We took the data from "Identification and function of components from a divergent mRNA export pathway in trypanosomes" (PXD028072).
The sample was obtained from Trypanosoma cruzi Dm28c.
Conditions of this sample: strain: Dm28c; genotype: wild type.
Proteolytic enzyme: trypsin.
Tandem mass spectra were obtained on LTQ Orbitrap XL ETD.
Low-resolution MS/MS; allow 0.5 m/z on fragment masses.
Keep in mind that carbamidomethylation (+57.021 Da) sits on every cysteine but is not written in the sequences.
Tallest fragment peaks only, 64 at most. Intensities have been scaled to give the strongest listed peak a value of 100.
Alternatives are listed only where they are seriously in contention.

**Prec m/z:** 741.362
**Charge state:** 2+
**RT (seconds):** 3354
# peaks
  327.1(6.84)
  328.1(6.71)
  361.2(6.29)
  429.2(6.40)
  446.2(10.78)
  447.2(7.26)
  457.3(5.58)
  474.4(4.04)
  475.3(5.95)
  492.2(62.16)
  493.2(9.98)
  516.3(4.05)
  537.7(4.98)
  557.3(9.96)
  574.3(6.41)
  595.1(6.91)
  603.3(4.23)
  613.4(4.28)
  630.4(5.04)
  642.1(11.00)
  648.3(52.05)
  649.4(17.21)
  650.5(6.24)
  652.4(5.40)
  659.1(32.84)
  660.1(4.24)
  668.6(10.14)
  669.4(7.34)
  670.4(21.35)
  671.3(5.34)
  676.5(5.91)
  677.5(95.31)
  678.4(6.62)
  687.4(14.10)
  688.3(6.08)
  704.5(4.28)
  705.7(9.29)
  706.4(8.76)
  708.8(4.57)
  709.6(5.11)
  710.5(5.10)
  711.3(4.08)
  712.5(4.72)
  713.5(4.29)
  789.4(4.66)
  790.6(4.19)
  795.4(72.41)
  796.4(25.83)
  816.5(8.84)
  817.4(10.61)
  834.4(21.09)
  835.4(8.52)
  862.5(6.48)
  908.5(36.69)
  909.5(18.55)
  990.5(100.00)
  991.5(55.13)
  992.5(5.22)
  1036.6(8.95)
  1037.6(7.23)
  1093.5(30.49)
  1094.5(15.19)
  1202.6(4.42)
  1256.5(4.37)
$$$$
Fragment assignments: 492.2 y4, 648.3 y5, 795.4 y6, 908.5 y7, 1036.6 y8, 1093.5 y9, 677.5 y11²⁺, 446.2 b5, 574.3 b6, 687.4 b7, 834.4 b8, 990.5 b9, 1202.6 b11, 659.1 b12²⁺, 630.4 y5-H2O, 429.2 b5-NH3, 557.3 b6-NH3, 670.4 b7-NH3, 816.5 b8-H2O, 817.4 b8-NH3, 361.2 a4, 493.2 y4 13C, 649.4 y5 13C, 671.3 b7-NH3 13C, 688.3 b7 13C, 796.4 y6 13C, 835.4 b8 13C, 909.5 y7 13C, 991.5 b9 13C, 1037.6 y8 13C, 1094.5 y9 13C
Peptide matches:
* AGPYGQIFRPDNF (0.99)
Chemical formula: C69H96N18O19; Theoretical neutral mass: 1480.7099 Da; Explained intensity: 80%; Backbone bonds with an ion: 9 of 12; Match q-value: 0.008; Measured neutral mass: 1480.709 Da; Specificity: one end was not made by the enzyme; Stretches of unproven order: A1-G2, P3-Y4, P10-D11